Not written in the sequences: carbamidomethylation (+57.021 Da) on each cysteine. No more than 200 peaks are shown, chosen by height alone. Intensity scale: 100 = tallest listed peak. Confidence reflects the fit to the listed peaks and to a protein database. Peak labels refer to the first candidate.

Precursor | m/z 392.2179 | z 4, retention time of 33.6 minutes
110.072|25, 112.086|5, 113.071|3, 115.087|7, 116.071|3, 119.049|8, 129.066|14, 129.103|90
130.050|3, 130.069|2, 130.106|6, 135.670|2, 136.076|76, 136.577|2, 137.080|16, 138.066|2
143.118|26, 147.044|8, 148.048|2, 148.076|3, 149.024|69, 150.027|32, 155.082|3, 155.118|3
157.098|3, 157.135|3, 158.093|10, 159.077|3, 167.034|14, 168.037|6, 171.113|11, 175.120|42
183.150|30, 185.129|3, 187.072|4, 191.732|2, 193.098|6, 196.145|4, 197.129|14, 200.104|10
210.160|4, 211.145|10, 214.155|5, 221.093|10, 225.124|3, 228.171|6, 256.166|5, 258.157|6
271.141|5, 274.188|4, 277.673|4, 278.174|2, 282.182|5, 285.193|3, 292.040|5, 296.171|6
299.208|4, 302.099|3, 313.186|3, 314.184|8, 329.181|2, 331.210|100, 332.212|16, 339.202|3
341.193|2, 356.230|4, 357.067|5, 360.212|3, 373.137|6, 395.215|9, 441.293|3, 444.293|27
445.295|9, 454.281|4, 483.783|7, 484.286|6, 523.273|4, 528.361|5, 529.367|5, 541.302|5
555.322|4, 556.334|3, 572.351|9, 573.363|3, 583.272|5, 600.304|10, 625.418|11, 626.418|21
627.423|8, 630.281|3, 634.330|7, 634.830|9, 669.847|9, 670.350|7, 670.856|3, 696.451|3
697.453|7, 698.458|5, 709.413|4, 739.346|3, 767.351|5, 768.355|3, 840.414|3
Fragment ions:
175.12,y1 +R
274.19,y2 +V
331.21,y3 +G
444.29,y4 +I
572.35,y5 +Q
709.41,y6 +H
483.78,y8^2 +TR
541.30,y9^2 +D
634.33,y11^2 +GE
669.85,y12^2 +A
228.17,b2 +KV
299.21,b3 +A
356.23,b4 +G
600.30,b6 +ED
158.09,y1-NH3
314.18,y3-NH3
555.32,y5-NH3
210.16,b2-H2O
211.15,b2-NH3
282.18,b3-NH3
339.20,b4-NH3
583.27,b6-NH3
302.10,internal-GED
373.14,internal-AGED
395.22,internal-TRH
523.27,internal-TRHQ
110.07,Imm-H
112.09,Imm-R-NH3
332.21,y3+i
445.30,y4+i
484.29,y8^2+i
634.83,y11^2+i
670.35,y12^2+i
670.86,y12^2+2i
Assignment: KVAGEDTRHQIGVR
Confidence: very strong, 99%
Calculated mass: 1564.8434 Da; Error: -0.6 ppm; Bond coverage: 11 of 13; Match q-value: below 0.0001; Source protein: Ribosomal protein S9 (LtaPh_2314400, A0A640KID9); Protein positions: 278-291; Residues the ladder does not order: K1-V2, T7-R8

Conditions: Species in the dataset: Leishmania tarentolae and Trypanosoma cruzi cruzi. The protein sample was treated with trypsin for digestion. Instrument | Q Exactive.